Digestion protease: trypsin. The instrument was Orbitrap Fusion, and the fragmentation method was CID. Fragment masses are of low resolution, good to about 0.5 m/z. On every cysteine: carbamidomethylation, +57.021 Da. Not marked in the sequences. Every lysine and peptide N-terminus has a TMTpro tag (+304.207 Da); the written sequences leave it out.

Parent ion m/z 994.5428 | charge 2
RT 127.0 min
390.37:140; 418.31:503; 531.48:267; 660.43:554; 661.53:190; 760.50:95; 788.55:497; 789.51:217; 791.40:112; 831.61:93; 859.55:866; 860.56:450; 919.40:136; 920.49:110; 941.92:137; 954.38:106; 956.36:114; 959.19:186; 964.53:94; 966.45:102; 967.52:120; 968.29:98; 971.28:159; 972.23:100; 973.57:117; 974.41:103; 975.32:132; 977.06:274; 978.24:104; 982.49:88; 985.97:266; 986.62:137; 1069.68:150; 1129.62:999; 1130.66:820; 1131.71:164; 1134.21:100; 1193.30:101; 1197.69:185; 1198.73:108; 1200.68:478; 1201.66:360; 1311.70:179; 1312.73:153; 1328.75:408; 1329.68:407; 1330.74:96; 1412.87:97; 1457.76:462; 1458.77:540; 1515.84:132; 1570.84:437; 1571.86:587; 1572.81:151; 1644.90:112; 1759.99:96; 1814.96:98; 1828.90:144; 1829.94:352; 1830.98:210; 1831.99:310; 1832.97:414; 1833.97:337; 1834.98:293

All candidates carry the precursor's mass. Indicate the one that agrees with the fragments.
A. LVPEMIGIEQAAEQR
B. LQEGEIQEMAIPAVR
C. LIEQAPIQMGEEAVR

Answer C: LIEQAPIQMGEEAVR.

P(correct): 0.99
What each peak is: 791.40 (y7); 919.40 (y8); 1129.62 (y10); 1200.68 (y11); 1328.75 (y12); 1457.76 (y13); 1570.84 (y14); 418.31 (b1); 531.48 (b2); 788.55 (b4); 859.55 (b5); 1069.68 (b7); 1197.69 (b8); 390.37 (a1); 760.50 (a4); 831.61 (a5); 660.43 (b3 or y6); 1311.70 (y12-NH3 or b9-NH3); 789.51 (b4 isotope); 860.56 (b5 isotope); 1130.66 (y10 isotope); 1198.73 (b8 isotope); 1201.66 (y11 isotope); 1329.68 (y12 isotope)